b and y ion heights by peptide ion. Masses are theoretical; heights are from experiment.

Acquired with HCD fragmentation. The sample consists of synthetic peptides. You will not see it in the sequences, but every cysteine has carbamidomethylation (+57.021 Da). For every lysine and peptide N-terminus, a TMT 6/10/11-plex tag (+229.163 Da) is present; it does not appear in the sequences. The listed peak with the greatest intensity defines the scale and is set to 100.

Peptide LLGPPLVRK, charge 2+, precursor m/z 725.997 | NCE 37
<peaks>
343.254|100 "b(1)+"
376.276|49 "y(1)+"
456.338|53 "b(2)+"
469.821|8 "y(6)++"
498.332|8 "y(7)++"
513.360|45 "b(3)+"
532.377|4 "y(2)+"
538.363|9 "b(8)++"
554.874|8 "y(8)++"
610.413|3 "b(4)+"
631.445|3 "y(3)+"
820.549|5 "b(6)+"
841.582|7 "y(5)+"
919.618|7 "b(7)+"
938.635|31 "y(6)+"
995.656|48 "y(7)+"
1075.719|4 "b(8)+"
1108.740|46 "y(8)+"
</peaks>

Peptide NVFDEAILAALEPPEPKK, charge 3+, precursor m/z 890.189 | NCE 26
<peaks>
344.213|1 "b(1)+"
376.276|2 "y(1)+"
415.797|6 "y(3)++"
443.282|2 "b(2)+"
577.371|100 "y(6)++"
641.892|6 "y(7)++"
698.434|3 "y(8)++"
705.377|3 "b(4)+"
733.953|2 "y(9)++"
769.471|3 "y(10)++"
826.013|3 "y(11)++"
830.586|3 "y(3)+"
905.457|6 "b(6)+"
1018.541|6 "b(7)+"
1056.682|4 "y(5)+"
1131.625|3 "b(8)+"
1153.734|25 "y(6)+"
1273.699|4 "b(10)+"
1282.777|3 "y(7)+"
1515.826|7 "b(12)+"
</peaks>

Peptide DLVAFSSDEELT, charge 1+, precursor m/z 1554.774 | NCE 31
<peaks>
345.197|32 "b(1)+"
458.281|55 "b(2)+"
557.350|93 "b(3)+"
628.387|100 "b(4)+"
775.455|73 "b(5)+"
862.487|40 "b(6)+"
949.519|13 "b(7)+"
1064.546|77 "b(8)+"
1193.589|42 "b(9)+"
1322.631|89 "b(10)+"
1435.715|41 "b(11)+"
</peaks>

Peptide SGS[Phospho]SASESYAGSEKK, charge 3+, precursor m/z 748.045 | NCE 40
<peaks>
317.202|40 "b(1)+"
367.270|41 "y(2)++"
374.224|30 "b(2)+"
376.276|100 "y(1)+"
431.792|12 "y(3)++"
475.308|16 "y(4)++"
503.818|37 "y(5)++"
539.337|34 "y(6)++"
620.869|14 "y(7)++"
664.385|33 "y(8)++"
728.906|12 "y(9)++"
733.534|21 "y(2)+"
772.422|27 "y(10)++"
807.941|8 "y(11)++"
851.457|29 "y(12)++"
862.576|10 "y(3)+"
1006.630|38 "y(5)+"
1077.667|22 "y(6)+"
1240.730|12 "y(7)+"
1327.762|11 "y(8)+"
</peaks>

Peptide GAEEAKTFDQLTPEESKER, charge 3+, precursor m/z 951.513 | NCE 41
<peaks>
175.119|31 "y(1)+"
287.192|13 "b(1)+"
304.162|4 "y(2)+"
331.213|2 "y(3)++"
358.229|12 "b(2)+"
374.729|7 "y(4)++"
439.251|5 "y(5)++"
487.271|23 "b(3)+"
522.808|12 "b(6)++"
552.298|11 "y(7)++"
573.332|10 "b(7)++"
602.822|4 "y(8)++"
616.314|30 "b(4)+"
646.866|5 "b(8)++"
659.364|7 "y(9)++"
661.419|4 "y(3)+"
687.351|15 "b(5)+"
704.380|100 "b(9)++"
723.393|6 "y(10)++"
748.451|20 "y(4)+"
768.409|31 "b(10)++"
824.951|7 "b(11)++"
875.475|6 "b(12)++"
877.494|12 "y(5)+"
988.522|3 "b(14)++"
1006.537|3 "y(6)+"
1044.609|4 "b(6)+"
1103.589|36 "y(7)+"
1204.637|10 "y(8)+"
1317.721|5 "y(9)+"
1339.710|4 "b(18)++"
1407.752|5 "b(9)+"
1445.780|9 "y(10)+"
</peaks>

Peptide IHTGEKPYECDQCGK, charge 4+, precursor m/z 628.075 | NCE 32
<peaks>
240.660|3 "b(2)++"
291.184|5 "b(3)++"
297.168|15 "y(3)++"
319.695|2 "b(4)++"
343.254|8 "b(1)+"
361.197|2 "y(4)++"
375.566|16 "b(6)+++"
376.276|18 "y(1)+"
384.216|9 "b(5)++"
407.917|5 "b(7)+++"
418.710|1 "y(5)++"
433.297|96 "y(2)+"
462.271|9 "b(8)+++"
480.313|11 "b(2)+"
498.726|1 "y(6)++"
505.285|23 "b(9)+++"
558.629|10 "b(10)+++"
562.845|100 "b(6)++"
581.361|3 "b(3)+"
593.328|71 "y(3)+"
596.971|45 "b(11)+++"
611.371|3 "b(7)++"
639.657|25 "b(12)+++"
692.903|18 "b(8)++"
721.386|12 "y(4)+"
757.424|38 "b(9)++"
767.425|6 "b(5)+"
836.413|7 "y(5)+"
837.440|12 "b(10)++"
871.934|2 "y(10)++"
894.953|40 "b(11)++"
958.982|22 "b(12)++"
964.966|2 "y(12)++"
996.444|4 "y(6)+"
</peaks>

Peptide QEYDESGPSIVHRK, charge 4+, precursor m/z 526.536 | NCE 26
<peaks>
355.896|32 "y(7)+++"
358.229|6 "b(1)+"
374.903|19 "y(8)+++"
376.276|4 "y(1)+"
384.756|3 "y(4)++"
403.914|15 "y(9)+++"
484.814|8 "y(6)++"
487.271|38 "b(2)+"
533.340|86 "y(7)++"
561.851|85 "y(8)++"
605.367|100 "y(9)++"
650.335|30 "b(3)+"
669.888|24 "y(10)++"
727.402|19 "y(11)++"
765.362|40 "b(4)+"
894.404|18 "b(5)+"
981.436|5 "b(6)+"
1038.458|5 "b(7)+"
</peaks>

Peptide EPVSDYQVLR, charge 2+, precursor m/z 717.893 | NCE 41
<peaks>
175.119|90 "y(1)+"
288.203|13 "y(2)+"
359.213|90 "b(1)+"
387.271|9 "y(3)+"
456.266|19 "b(2)+"
515.330|7 "y(4)+"
555.334|19 "b(3)+"
642.366|10 "b(4)+"
678.393|91 "y(5)+"
757.393|100 "b(5)+"
793.420|6 "y(6)+"
880.452|11 "y(7)+"
920.456|20 "b(6)+"
979.521|8 "y(8)+"
1048.515|16 "b(7)+"
1076.573|47 "y(9)+"
1147.583|3 "b(8)+"
</peaks>

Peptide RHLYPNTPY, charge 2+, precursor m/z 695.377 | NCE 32
<peaks>
182.081|4 "y(1)+"
279.134|100 "y(2)+"
380.182|14 "y(3)+"
386.271|11 "b(1)+"
400.242|21 "b(4)++"
448.769|11 "b(5)++"
505.790|54 "b(6)++"
523.330|7 "b(2)+"
556.314|28 "b(7)++"
591.277|9 "y(5)+"
604.841|6 "b(8)++"
636.414|18 "b(3)+"
799.478|52 "b(4)+"
896.530|1 "b(5)+"
1004.484|1 "y(8)+"
1010.573|25 "b(6)+"
1111.621|16 "b(7)+"
</peaks>

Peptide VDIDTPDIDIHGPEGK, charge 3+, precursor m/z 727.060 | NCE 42
<peaks>
329.239|28 "b(1)+"
330.200|7 "y(4)++"
358.711|3 "y(5)++"
376.276|19 "y(1)+"
427.240|26 "y(6)++"
433.297|71 "y(2)+"
444.266|92 "b(2)+"
483.782|2 "y(7)++"
557.350|20 "b(3)+"
562.340|17 "y(3)+"
659.393|59 "y(4)+"
672.377|100 "b(4)+"
716.414|97 "y(5)+"
773.424|43 "b(5)+"
853.473|11 "y(6)+"
966.557|2 "y(7)+"
985.504|29 "b(7)+"
1098.588|3 "b(8)+"
1213.615|28 "b(9)+"
1326.699|2 "b(10)+"
</peaks>

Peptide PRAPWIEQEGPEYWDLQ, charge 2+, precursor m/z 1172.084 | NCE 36
<peaks>
147.076|38 "y(1)+"
260.160|23 "y(2)+"
375.187|3 "y(3)+"
483.324|19 "b(2)+"
554.361|16 "b(3)+"
561.267|4 "y(4)+"
604.343|23 "b(8)++"
668.864|40 "b(9)++"
697.375|44 "b(10)++"
745.901|11 "b(11)++"
810.423|100 "b(12)++"
837.493|17 "b(5)+"
891.954|25 "b(13)++"
950.577|21 "b(6)+"
984.994|4 "b(14)++"
1042.507|51 "b(15)++"
1079.620|37 "b(7)+"
1099.049|3 "b(16)++"
1207.678|16 "b(8)+"
1336.721|32 "b(9)+"
1393.743|26 "b(10)+"
1619.838|14 "b(12)+"
1782.901|3 "b(13)+"
</peaks>

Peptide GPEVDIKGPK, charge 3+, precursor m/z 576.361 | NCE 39
<peaks>
287.192|25 "b(1)+"
376.276|9 "y(1)+"
384.244|1 "b(2)+"
444.308|11 "y(4)++"
473.328|13 "y(2)+"
500.850|100 "y(5)++"
513.287|13 "b(3)+"
530.350|24 "y(3)+"
558.363|6 "y(6)++"
599.366|12 "b(7)++"
607.897|8 "y(7)++"
612.355|4 "b(4)+"
627.877|5 "b(8)++"
672.419|1 "y(8)++"
720.945|11 "y(9)++"
727.382|31 "b(5)+"
840.466|2 "b(6)+"
887.608|2 "y(4)+"
</peaks>

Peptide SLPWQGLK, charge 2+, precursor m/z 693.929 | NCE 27
<peaks>
317.202|26 "b(1)+"
376.276|32 "y(1)+"
430.286|100 "b(2)+"
479.290|5 "y(6)++"
489.360|8 "y(2)+"
535.832|7 "y(7)++"
546.381|22 "y(3)+"
674.440|15 "y(4)+"
713.418|10 "b(4)+"
841.477|10 "b(5)+"
860.519|7 "y(5)+"
957.572|80 "y(6)+"
1011.582|7 "b(7)+"
1070.656|4 "y(7)+"
</peaks>

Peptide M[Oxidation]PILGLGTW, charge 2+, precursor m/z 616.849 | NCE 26
<peaks>
205.097|75 "y(1)+"
306.145|36 "y(2)+"
363.166|8 "y(3)+"
377.206|12 "b(1)+"
476.250|4 "y(4)+"
533.272|5 "y(5)+"
587.342|33 "b(3)+"
646.356|7 "y(6)+"
700.427|63 "b(4)+"
757.448|97 "b(5)+"
870.532|100 "b(6)+"
927.553|79 "b(7)+"
1028.601|80 "b(8)+"
</peaks>